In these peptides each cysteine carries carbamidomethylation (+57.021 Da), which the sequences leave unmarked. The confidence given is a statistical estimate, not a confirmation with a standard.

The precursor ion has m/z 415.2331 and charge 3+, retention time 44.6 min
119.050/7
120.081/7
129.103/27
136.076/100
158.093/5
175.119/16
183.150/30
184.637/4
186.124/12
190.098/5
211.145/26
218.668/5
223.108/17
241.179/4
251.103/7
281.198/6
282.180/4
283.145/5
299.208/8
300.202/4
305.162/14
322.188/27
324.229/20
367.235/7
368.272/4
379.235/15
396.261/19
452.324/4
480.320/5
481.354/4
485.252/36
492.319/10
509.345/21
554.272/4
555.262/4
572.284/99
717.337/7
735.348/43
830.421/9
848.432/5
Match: GKPILYSYFR [confident]
Mods: none
Formula: C61H90N14O14
Monoisotopic mass: 1242.6761 Da
Mass error: +1.1 ppm
Explained intensity: 86%
Protein: Maleylacetoacetate isomerase (GSTZ1, O43708)
Location: 4-13
Taxon: Homo sapiens
Observed mass: 1242.677 Da
Order not fixed by the main ion series: G1-K2, P3-I4
Fragment ions: {"imm. F": 120.08, "imm. Y": 136.08, "y1-NH3": 158.09, "y1": 175.12, "int PI-CO": 183.15, "b2": 186.12, "int PI": 211.15, "int YS-CO": 223.11, "int YS": 251.10, "y2-NH3": 305.16, "y2": 322.19, "int PIL": 324.23, "b4-NH3": 379.24, "b4": 396.26, "int KPIL": 452.32, "a5": 481.35, "y3": 485.25, "b5-NH3": 492.32, "b5": 509.35, "y4-H2O": 554.27, "y4-NH3": 555.26, "y4": 572.28, "y5-H2O": 717.34, "y5": 735.35, "y6-H2O": 830.42, "y6": 848.43}

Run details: The sample is from Homo sapiens. For these spectra the fragmentation method was HCD.